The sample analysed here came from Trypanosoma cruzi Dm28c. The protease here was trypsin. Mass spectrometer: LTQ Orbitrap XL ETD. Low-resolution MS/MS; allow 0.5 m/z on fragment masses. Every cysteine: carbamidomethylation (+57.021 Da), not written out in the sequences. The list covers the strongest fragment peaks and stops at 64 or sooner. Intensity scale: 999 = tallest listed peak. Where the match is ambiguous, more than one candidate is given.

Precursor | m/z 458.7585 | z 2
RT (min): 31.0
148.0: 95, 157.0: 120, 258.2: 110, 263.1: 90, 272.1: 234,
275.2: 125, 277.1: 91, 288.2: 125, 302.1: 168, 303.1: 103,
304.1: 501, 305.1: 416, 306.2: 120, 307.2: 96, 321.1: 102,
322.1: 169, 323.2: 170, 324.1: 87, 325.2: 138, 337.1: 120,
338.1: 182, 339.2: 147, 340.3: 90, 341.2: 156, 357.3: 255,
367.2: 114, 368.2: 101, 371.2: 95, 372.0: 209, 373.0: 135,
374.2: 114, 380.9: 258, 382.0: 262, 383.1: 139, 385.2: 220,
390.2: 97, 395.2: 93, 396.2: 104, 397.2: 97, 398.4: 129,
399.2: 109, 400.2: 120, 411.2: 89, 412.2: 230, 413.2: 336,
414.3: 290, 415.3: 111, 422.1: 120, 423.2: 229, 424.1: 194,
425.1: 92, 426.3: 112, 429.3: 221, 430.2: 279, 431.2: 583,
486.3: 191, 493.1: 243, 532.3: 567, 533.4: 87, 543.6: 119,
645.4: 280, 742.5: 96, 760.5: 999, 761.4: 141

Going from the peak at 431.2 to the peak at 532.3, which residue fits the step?
Taking the difference yields 101.1, in agreement with threonine (T), residue mass 101.0.

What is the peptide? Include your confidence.
GVDLTGVQK [99%]

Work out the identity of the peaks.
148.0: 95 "?", 157.0: 120 "?", 258.2: 110 "?", 263.1: 90 "?", 272.1: 234 "b3",
275.2: 125 "y2", 277.1: 91 "?", 288.2: 125 "?", 302.1: 168 "?", 303.1: 103 "?",
304.1: 501 "?", 305.1: 416 "?", 306.2: 120 "?", 307.2: 96 "?", 321.1: 102 "?",
322.1: 169 "?", 323.2: 170 "?", 324.1: 87 "?", 325.2: 138 "?", 337.1: 120 "?",
338.1: 182 "?", 339.2: 147 "?", 340.3: 90 "?", 341.2: 156 "?", 357.3: 255 "y3-NH3 or a4",
367.2: 114 "b4-H2O", 368.2: 101 "?", 371.2: 95 "?", 372.0: 209 "?", 373.0: 135 "?",
374.2: 114 "?", 380.9: 258 "y7²⁺", 382.0: 262 "?", 383.1: 139 "?", 385.2: 220 "b4",
390.2: 97 "?", 395.2: 93 "?", 396.2: 104 "?", 397.2: 97 "?", 398.4: 129 "?",
399.2: 109 "?", 400.2: 120 "?", 411.2: 89 "?", 412.2: 230 "?", 413.2: 336 "?",
414.3: 290 "?", 415.3: 111 "?", 422.1: 120 "?", 423.2: 229 "?", 424.1: 194 "?",
425.1: 92 "?", 426.3: 112 "?", 429.3: 221 "?", 430.2: 279 "?", 431.2: 583 "y4",
486.3: 191 "b5", 493.1: 243 "?", 532.3: 567 "y5", 533.4: 87 "y5 M+1", 543.6: 119 "?",
645.4: 280 "y6", 742.5: 96 "?", 760.5: 999 "y7", 761.4: 141 "y7 M+1"

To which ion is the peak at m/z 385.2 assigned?
m/z 385.2 represents b4, namely the first 4 residues (GVDL), charge 1+.